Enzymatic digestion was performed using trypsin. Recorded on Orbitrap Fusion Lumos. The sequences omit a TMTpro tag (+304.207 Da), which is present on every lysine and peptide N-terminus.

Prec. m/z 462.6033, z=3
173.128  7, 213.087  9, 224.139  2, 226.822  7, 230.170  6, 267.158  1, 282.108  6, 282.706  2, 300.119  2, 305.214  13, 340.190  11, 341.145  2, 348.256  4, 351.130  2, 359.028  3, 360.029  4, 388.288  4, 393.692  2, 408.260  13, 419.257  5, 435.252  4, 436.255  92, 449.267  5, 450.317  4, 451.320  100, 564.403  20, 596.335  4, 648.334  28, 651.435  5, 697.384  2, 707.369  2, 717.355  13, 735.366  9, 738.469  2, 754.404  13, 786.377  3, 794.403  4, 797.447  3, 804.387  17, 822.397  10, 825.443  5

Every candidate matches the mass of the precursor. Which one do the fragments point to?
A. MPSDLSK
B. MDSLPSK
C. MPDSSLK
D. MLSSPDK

Answer: C

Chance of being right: 99%
Assignments: 451.320 [y1], 564.403 [y2], 282.706 [y2++], 651.435 [y3], 738.469 [y4], 436.255 [b1], 648.334 [b3], 735.366 [b4], 822.397 [b5], 717.355 [b4-H2O], 804.387 [b5-H2O], 408.260 [a1], 707.369 [a4], 794.403 [a5], 213.087 [int. PD], 282.108 [int. PDS-H2O], 300.119 [int. PDS], 305.214 [whole tag]